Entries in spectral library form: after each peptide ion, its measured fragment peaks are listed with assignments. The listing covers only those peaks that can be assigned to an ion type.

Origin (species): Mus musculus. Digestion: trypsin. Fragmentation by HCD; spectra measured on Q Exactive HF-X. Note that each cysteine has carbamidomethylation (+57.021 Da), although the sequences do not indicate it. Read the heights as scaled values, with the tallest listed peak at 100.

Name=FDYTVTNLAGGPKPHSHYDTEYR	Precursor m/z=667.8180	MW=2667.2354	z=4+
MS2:
1304.575=8 (y10)
1071.516=8 (y19^2+)
1021.989=28 (y18^2+)
971.467=19 (y17^2+)
914.442=18 (y16^2+)
857.903=66 (y15^2+)
847.368=10 (y6 isotope)
846.362=10 (y6)
822.382=39 (y14^2+)
802.714=12 (y21^3+)
793.871=9 (y13^2+)
748.368=15 (y20^3+)
715.021=24 (y19^3+ isotope)
714.686=15 (y19^3+)
681.663=32 (y18^3+)
652.783=9 (y10^2+)
647.981=7 (y17^3+)
609.961=7 (y16^3+)
568.271=10 (y4)
535.731=7 (y8^2+)
509.204=7 (b4-H2O)
338.183=16 (y2)
329.183=19 (internal TNL)
263.103=43 (b2)
242.151=12 (internal LAG)
235.108=36 (a2)
175.119=26 (y1)
136.076=82 (immonium Y)
120.081=100 (immonium F)
110.072=8 (immonium H)
102.055=8 (immonium E)
END
Conf.: 99%

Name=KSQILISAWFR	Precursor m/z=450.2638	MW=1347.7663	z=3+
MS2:
779.422=32 (y6)
683.444=13 (b6)
666.334=100 (y5)
579.309=22 (y4)
570.361=53 (b5)
508.269=47 (y3)
457.276=57 (b4)
329.184=23 (internal SQI)
322.188=17 (y2)
175.119=24 (y1)
159.092=15 (immonium W)
120.081=47 (immonium F)
END
Conf.: 99%